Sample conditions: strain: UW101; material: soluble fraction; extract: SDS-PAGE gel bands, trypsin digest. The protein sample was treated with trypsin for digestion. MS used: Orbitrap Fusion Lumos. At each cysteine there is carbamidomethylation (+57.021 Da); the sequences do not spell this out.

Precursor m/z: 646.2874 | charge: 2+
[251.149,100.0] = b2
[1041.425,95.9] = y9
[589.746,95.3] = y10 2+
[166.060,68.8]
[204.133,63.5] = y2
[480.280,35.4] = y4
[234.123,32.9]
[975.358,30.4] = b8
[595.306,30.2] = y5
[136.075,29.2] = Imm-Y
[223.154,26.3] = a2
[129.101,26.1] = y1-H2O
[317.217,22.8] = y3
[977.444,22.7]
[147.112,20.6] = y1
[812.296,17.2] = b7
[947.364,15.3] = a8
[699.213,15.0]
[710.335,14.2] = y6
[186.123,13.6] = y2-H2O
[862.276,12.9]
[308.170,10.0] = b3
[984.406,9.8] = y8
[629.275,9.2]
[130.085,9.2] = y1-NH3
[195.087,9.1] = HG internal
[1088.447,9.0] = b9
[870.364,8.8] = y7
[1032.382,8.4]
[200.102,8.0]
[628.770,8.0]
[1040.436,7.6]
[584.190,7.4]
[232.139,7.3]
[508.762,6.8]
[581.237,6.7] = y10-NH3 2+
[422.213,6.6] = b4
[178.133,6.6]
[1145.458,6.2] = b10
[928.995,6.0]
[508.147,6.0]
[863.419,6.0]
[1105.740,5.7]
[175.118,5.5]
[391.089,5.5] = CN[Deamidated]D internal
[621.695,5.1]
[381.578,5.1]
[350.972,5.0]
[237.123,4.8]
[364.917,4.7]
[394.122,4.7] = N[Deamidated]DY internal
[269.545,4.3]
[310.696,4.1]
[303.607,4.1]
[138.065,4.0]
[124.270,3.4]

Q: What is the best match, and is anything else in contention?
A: IHGNCN[Deamidated]DYLGK (prob. 0.99)

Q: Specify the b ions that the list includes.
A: b2, b3, b4, b7, b8, b9 and b10.

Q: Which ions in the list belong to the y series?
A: y1, y2, y3, y4, y5, y6, y7, y8, y9 and y10.

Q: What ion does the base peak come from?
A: The signal at m/z 251.149 is annotated b2: the first 2 residues (IH), charge 1+.

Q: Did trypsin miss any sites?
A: No missed cleavages.